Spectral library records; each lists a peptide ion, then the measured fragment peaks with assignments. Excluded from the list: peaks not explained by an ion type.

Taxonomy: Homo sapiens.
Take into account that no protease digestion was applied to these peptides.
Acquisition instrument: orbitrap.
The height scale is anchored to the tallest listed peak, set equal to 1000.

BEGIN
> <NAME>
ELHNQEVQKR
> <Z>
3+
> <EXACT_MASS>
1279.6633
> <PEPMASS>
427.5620
[1038.545,1000] [y8]
[431.272,408] [y3]
[110.072,392] [immonium H]
[901.485,319] [y7]
[215.140,248] [a2]
[530.342,212] [y4]
[1021.519,208] [y8-NH3]
[175.119,177] [y1]
[102.056,175] [a1]
[604.284,173] [b5-H2O]
[733.327,135] [b6-H2O]
[303.214,108] [y2]
[362.184,103] [b3-H2O]
[476.227,101] [b4-H2O]
[659.384,91] [y5]
[493.253,79] [LHNQ internal]
[252.110,77] [HN internal]
[884.462,76] [y7-NH3]
[414.247,74] [y3-NH3]
[787.445,70] [y6]
[101.071,59] [immonium Q]
[265.675,59] [y4^2+]
[509.211,48] [HNQE internal]
[384.549,36] [y9^3+]
[622.299,35] [b5]
[385.714,34] [y6-NH3^2+]
[751.344,34] [b6]
[413.263,31] [y3-H2O]
[207.627,31] [y3-NH3^2+]
[321.190,25] [y5-H2O^2+]
[367.167,22] [b6-H2O^2+]
[302.647,21] [b5-H2O^2+]
[225.124,21] [b2-H2O]
[385.223,18] [y6-H2O^2+]
[243.109,17] [NQ internal]
END
Probability: 99%

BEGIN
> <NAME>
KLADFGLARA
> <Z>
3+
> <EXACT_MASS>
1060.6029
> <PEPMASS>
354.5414
[120.081,1000] [immonium F]
[317.194,875] [y3]
[86.097,681] [immonium L/I]
[428.250,518] [b4]
[487.299,508] [y5]
[84.082,423] [immonium K-NH3]
[430.278,417] [y4]
[246.157,216] [y2]
[143.118,175] [GL-CO internal]
[632.342,143] [b6]
[575.320,68] [b5]
[229.130,67] [y2-NH3]
[313.225,65] [b3]
[614.332,57] [b6-H2O]
[300.164,54] [y3-NH3]
[171.113,46] [GL internal]
[215.643,44] [y4^2+]
[410.239,42] [b4-H2O]
[411.226,42] [b4-NH3]
[604.350,41] [a6]
[228.147,36] [y2-H2O]
[242.187,29] [b2]
[400.256,27] [a4]
[547.325,25] [a5]
[88.040,24] [immonium D]
[101.108,23] [a1]
[295.213,23] [b3-H2O]
[634.368,22] [y6]
[214.192,22] [a2]
END
Probability: 99%

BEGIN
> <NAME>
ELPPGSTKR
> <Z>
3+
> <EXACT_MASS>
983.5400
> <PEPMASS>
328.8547
[645.368,1000] [y6]
[742.421,774] [y7]
[70.066,296] [immonium P]
[215.140,157] [a2]
[548.315,142] [y5]
[86.097,124] [immonium L/I]
[175.120,79] [y1]
[84.045,39] [immonium E-H2O]
[314.183,38] [y6-H2O^2+]
[491.296,34] [y4]
[225.123,33] [b2-H2O]
[74.061,31] [immonium T]
[155.082,30] [PG internal]
[274.662,20] [y5^2+]
[84.082,16] [immonium K-NH3]
END
Probability: 99%

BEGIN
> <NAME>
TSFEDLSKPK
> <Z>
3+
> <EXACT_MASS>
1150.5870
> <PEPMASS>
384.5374
[120.081,1000] [immonium F]
[86.097,620] [immonium L/I]
[129.102,580] [y1-H2O]
[161.092,522] [a2]
[687.404,503] [y6]
[244.166,483] [y2]
[816.446,363] [y7]
[459.293,347] [y4]
[84.043,342] [immonium E-H2O]
[798.431,329] [y7-H2O]
[102.055,319] [immonium E]
[84.082,262] [immonium K-NH3]
[189.087,204] [b2]
[572.381,184] [y5]
[392.143,182] [FED internal]
[226.156,163] [y2-H2O]
[147.113,123] [y1]
[372.259,69] [y3]
[171.076,51] [b2-H2O]
[130.086,35] [y1-NH3]
END
Probability: 99%